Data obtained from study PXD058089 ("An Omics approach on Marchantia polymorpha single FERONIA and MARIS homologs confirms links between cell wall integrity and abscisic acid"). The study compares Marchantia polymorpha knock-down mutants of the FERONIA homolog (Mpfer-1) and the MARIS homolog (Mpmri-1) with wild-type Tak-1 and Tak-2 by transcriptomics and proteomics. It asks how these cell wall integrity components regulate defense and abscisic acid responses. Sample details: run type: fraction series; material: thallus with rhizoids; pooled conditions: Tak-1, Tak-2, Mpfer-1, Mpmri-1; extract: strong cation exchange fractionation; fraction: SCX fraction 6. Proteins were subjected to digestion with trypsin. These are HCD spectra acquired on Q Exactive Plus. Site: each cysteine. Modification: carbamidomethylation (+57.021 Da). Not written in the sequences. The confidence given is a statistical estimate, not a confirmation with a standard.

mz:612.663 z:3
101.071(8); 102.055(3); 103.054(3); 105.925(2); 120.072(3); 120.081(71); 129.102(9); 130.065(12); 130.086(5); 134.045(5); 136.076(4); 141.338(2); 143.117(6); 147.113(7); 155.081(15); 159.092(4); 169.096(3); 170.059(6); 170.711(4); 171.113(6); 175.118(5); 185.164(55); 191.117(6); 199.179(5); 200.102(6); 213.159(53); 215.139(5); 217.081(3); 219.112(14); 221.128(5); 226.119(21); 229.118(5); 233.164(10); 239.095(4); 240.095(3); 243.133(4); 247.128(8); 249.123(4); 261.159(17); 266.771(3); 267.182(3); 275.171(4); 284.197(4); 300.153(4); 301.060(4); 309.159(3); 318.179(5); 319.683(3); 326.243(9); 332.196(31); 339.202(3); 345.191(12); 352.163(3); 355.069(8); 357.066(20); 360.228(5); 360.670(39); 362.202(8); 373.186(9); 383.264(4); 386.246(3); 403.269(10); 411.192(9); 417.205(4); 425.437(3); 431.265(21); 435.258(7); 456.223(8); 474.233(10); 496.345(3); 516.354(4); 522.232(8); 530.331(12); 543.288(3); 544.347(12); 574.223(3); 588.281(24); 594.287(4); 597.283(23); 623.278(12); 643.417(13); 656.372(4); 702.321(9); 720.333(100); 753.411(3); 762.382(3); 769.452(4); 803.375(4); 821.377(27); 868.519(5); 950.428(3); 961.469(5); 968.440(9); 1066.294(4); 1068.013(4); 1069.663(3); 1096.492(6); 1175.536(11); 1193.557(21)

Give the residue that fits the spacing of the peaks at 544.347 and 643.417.
The separation is 99.070, consistent with valine (V) at residue mass 99.068.

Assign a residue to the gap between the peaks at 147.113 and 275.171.
Taking the difference yields 128.058, in agreement with glutamine (Q), residue mass 128.059.

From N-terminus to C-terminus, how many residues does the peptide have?
Residues: 17.

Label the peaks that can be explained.
| m/z | ion |
|---|---|
| 720.333 | y6+ |
| 120.081 | Imm-F |
| 185.164 | a2+ |
| 213.159 | b2+ |
| 360.670 | y6++ |
| 332.196 | int LFA |
| 821.377 | y7+ |
| 588.281 | y11-H2O++ |
| 597.283 | y11++ |
| 226.119 | int PGA |
| 1193.557 | y11+ |
| 431.265 | int VLFA |
| 261.159 | int LF |
| 155.081 | int PG |
| 219.112 | int FA |
| 643.417 | b6+ |
| 544.347 | b5+ |
| 623.278 | y5+ |
| 1175.536 | y11-H2O+ |
| 233.164 | int LF-CO |
| 474.233 | int PGAFT |
| 373.186 | int PGAF |
| 702.321 | y6-H2O+ |
| 411.192 | y7++ |
| 326.243 | b3+ |
| 968.440 | y8+ |
| 129.102 | y1-H2O+ |
| 522.232 | y4+ |
| 362.202 | y3+ |
| 101.071 | Imm-Q |
| 147.113 | y1+ |
| 171.113 | int AV |
| 191.117 | int FA-CO |
| 143.117 | int AV-CO |
| 1096.492 | y10+ |
| 868.519 | b9+ |
| 360.228 | int VLF |
| 221.128 | int FT-CO |
| 318.179 | int FAV |
| 130.086 | y1-NH3+ |
| 249.123 | int FT |
| 516.354 | a5+ |
| 300.153 | int TPT |
| 803.375 | y7-H2O+ |
| 275.171 | y2+ |
| 950.428 | y8-H2O+ |
| 574.223 | int PTCSQ |

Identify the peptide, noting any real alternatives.
IVLFAVPGAFTPTCSQK [99%]

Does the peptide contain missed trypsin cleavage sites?
Count: 0.